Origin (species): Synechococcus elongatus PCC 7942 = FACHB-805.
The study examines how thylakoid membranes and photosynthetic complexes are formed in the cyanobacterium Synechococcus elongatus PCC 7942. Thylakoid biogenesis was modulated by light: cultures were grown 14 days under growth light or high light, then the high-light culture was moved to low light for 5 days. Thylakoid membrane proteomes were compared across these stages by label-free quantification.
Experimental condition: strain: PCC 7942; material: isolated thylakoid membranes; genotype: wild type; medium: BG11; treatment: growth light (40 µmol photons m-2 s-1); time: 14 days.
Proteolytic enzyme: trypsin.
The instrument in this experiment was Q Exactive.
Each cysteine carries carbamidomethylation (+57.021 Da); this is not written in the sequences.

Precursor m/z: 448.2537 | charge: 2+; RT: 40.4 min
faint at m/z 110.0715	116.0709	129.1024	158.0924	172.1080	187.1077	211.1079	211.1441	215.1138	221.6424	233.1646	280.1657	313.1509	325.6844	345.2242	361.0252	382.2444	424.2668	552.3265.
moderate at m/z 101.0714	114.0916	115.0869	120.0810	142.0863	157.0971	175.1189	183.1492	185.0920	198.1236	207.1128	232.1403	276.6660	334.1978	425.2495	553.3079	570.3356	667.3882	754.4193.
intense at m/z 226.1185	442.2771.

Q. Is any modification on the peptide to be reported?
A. Yes. Modification(s): acetylation on the N-terminus.

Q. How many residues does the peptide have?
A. Residues: 8.

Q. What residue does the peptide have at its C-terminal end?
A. R, arginine.

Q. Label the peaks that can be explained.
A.
175.1189	y1 +R
232.1403	y2 +G
345.2242	y3 +I
442.2771	y4 +P
221.6424	y4 2+
570.3356	y5 +Q
667.3882	y6 +P
334.1978	y6 2+
754.4193	y7 +S
142.0863	b1 +[Acetyl]-V
158.0924	y1-NH3
215.1138	y2-NH3
424.2668	y4-H2O
425.2495	y4-NH3
553.3079	y5-NH3
325.6844	y6-NH3 2+
211.1079	b2-H2O
114.0916	a1
157.0971	int(SP-CO)
183.1492	int(PI-CO)
185.0920	int(SP)
198.1236	int(PQ-CO)
211.1441	int(PI)
226.1185	int(PQ)
313.1509	int(SPQ)
101.0714	immonium Q

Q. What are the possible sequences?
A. [Acetyl]-VSPQPIGR
How sure: confident
Competing matches: nothing close

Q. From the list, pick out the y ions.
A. y1, y2, y3, y4, y5, y6 and y7.